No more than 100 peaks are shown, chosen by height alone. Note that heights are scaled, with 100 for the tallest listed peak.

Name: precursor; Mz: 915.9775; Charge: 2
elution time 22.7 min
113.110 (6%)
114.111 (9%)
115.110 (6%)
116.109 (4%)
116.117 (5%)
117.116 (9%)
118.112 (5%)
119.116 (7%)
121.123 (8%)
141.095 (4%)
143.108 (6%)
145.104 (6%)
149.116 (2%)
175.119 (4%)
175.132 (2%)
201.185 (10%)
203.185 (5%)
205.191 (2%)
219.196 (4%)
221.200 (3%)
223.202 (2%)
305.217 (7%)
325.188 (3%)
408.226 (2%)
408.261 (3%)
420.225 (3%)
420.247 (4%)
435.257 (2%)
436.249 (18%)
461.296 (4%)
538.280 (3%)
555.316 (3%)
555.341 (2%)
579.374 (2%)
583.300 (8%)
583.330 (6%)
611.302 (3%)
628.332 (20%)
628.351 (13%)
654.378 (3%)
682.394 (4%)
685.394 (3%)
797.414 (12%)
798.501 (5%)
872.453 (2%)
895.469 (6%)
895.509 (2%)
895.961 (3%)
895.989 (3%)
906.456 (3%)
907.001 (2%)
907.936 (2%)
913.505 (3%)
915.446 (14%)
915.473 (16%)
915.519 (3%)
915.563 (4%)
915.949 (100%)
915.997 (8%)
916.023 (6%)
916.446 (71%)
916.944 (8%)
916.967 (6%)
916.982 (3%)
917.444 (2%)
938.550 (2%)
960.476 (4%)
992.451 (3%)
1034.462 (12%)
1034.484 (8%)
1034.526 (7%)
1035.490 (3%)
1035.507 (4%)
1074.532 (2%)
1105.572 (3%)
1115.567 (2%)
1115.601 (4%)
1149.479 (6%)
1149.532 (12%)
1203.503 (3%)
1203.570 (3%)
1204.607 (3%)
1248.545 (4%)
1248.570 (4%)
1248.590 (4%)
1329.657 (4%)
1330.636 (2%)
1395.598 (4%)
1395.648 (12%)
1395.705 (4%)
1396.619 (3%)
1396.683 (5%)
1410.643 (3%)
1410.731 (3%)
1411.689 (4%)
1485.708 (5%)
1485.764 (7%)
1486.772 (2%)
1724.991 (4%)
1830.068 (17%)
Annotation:
113.110	tag reporter
114.111	tag reporter
115.110	tag reporter
116.109	tag reporter
116.117	tag reporter
117.116	tag reporter
118.112	tag reporter
119.116	tag reporter
121.123	tag reporter
175.119	y1
325.188	internal-PQV
408.261	a1
436.249	b1
555.316	a2
583.330	b2
611.302	y5-17
628.332	y5
682.394	b3
797.414	b4
915.949	precursor^2+
916.446	precursor^2+ isotope
916.944	precursor^2+ 2nd isotope
917.444	precursor^2+ 3rd isotope
960.476	b5
1034.484	y8
1035.490	y8 isotope
1074.532	b6
1149.532	y9
1203.570	b7
1248.590	y10
1395.648	y11
1410.643	b9-18
Best match: [iTRAQ8plex]-MFVDYNEPQVER (confident, 99%)
Modified residues: an iTRAQ 8-plex tag on the N-terminus | Monoisotopic mass: 1829.8925 Da | Bonds covered: 8 of 11 | Protein: Aconitate hydratase (Ahy_Scaffold1g107159, A0A444WUR2) | Neutral mass: 1829.940 Da

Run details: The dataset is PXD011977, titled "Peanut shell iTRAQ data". Sample species: Arachis hypogaea. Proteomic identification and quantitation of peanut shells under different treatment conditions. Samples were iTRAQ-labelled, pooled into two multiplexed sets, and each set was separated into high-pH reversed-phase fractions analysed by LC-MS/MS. Conditions of this sample: run type: fraction series; material: shell; extract: high-pH reversed-phase peptide fraction; itraq channels: mixed treatment conditions. The enzyme used for digestion was trypsin. Mass spectrometer used: TripleTOF 5600.